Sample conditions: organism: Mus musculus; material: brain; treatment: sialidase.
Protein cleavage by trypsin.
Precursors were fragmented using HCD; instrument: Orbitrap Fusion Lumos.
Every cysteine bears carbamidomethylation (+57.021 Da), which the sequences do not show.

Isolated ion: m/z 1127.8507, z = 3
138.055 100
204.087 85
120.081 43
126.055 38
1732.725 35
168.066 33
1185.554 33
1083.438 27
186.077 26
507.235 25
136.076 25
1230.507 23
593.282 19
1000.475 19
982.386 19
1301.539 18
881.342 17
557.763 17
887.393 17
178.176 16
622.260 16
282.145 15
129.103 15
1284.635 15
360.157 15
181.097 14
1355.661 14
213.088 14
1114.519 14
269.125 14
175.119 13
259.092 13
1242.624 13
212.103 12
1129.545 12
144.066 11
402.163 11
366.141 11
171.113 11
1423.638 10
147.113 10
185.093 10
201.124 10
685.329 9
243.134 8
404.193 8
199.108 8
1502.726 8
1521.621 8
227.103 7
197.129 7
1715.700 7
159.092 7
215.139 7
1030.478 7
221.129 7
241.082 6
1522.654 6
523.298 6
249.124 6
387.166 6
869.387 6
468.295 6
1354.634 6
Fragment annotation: 175.119 y1 +R; 507.235 y4 +ATC; 622.260 y5 +D; 881.342 y8 +GSD; 982.386 y9 +T; 1083.438 y10 +T; 1230.507 y11 +F; 1301.539 y12 +A; 1521.621 y14 +GY; 1732.725 y16 +PN; 249.124 b2 +TF; 685.329 b6; 887.393 b8 +SD; 1000.475 b9 +I; 1114.519 b10 +N; 557.763 b10^2; 1185.554 b11 +A; 593.282 b11^2; 1284.635 b12 +V; 1355.661 b13 +A; 1502.726 b14 +F; 1715.700 y16-NH3; 869.387 b8-H2O; 221.129 a2; 171.113 int(IG); 212.103 int(PN); 269.125 int(PNG); 120.081 immonium F; 136.076 immonium Y
Suggested sequence: TFIGHESDINAVAFFPNGYAFTTGSDDATCR
P(correct): 99%
Molecular formula: C149H213N39O50S
Calculated monoisotopic mass: 3380.5044 Da
Mass error: +7.6 ppm
Intensity explained: 46%
Bond coverage: 19 of 30
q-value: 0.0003
Specificity: one end was not made by the enzyme